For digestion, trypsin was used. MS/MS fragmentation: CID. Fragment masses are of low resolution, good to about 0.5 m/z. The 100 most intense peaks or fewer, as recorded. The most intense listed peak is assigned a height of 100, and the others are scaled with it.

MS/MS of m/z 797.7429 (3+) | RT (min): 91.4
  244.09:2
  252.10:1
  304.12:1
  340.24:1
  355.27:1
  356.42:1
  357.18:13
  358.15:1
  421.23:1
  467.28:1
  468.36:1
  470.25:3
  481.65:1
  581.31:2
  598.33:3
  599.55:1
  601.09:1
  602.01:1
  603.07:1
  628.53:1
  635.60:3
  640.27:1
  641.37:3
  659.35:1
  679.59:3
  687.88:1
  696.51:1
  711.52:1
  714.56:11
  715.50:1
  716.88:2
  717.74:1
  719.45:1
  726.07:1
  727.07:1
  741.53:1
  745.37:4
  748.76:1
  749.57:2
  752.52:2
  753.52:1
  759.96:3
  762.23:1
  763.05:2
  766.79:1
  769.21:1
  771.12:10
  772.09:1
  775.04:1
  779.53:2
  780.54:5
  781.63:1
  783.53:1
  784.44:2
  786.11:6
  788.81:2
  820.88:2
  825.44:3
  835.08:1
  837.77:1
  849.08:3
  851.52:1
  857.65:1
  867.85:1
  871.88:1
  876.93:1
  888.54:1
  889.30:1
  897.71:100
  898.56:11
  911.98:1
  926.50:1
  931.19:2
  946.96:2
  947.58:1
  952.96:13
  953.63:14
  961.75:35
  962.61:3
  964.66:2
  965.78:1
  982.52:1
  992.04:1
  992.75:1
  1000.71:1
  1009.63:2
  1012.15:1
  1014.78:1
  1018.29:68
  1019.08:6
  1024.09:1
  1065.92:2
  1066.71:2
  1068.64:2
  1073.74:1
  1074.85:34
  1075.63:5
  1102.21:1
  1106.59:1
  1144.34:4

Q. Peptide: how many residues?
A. Its length is 21 residues.

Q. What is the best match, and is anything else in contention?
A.
- NEIIQPGVLPEKFTGQSAC[Carbamidomethyl]FR 0.99

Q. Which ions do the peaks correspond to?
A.
m/z 244.09: b2
m/z 357.18: b3
m/z 358.15: b3 13C
m/z 470.25: b4
m/z 598.33: b5
m/z 714.56: y12^2
m/z 716.88: y19^3
m/z 759.96: y20^3
m/z 771.12: y13^2
m/z 825.44: y7
m/z 849.08: y15^2
m/z 897.71: y16^2
m/z 952.96: y17-NH3^2 or y17-H2O^2
m/z 961.75: y17^2
m/z 964.66: b9
m/z 965.78: b9 13C
m/z 1018.29: y18^2
m/z 1074.85: y19^2

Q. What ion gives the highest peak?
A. m/z 897.71: y16^2, the last 16 residues (PGVLPEKFTGQSACFR), charge 2+.